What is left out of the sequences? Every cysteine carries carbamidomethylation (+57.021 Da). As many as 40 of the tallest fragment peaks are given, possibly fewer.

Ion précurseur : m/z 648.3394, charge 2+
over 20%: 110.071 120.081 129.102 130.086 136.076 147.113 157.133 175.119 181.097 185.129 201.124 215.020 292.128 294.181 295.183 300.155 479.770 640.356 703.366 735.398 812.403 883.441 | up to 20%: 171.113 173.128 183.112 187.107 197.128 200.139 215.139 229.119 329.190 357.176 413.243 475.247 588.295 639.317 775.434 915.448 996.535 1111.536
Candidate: ALDLAGDLTNHR - 99%
Mods: none | Molecular formula: C54H90N18O19 | Monoisotopic mass: 1294.6630 Da | Precursor error: +1.0 ppm | Backbone bonds with an ion: 6 of 11 | Protein: Nuclear protein MDM1 (Mdm1, Q9D067) | Organism: Mus musculus
Ions assigned: y1 +R = 175.119, y5 = 640.356, y7 +GD = 812.403, y8 +A = 883.441, y9 +L = 996.535, y10 +D = 1111.536, b2 +AL = 185.129, b3 +D = 300.155, b4 +L = 413.243, a2 = 157.133, int(LT-H2O) = 197.128, int(LD-CO) = 201.124, int(LT) = 215.139, int(LD) = 229.119, int(DLAG) = 357.176, immonium H = 110.071

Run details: Species listed for the study: Bos taurus and Mus musculus. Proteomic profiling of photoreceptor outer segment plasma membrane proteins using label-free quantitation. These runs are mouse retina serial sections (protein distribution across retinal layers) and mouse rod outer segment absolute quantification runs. The sample: material: retina serial section; section number: 3. For digestion, trypsin was used. Instrument: Q Exactive HF; fragmentation: HCD.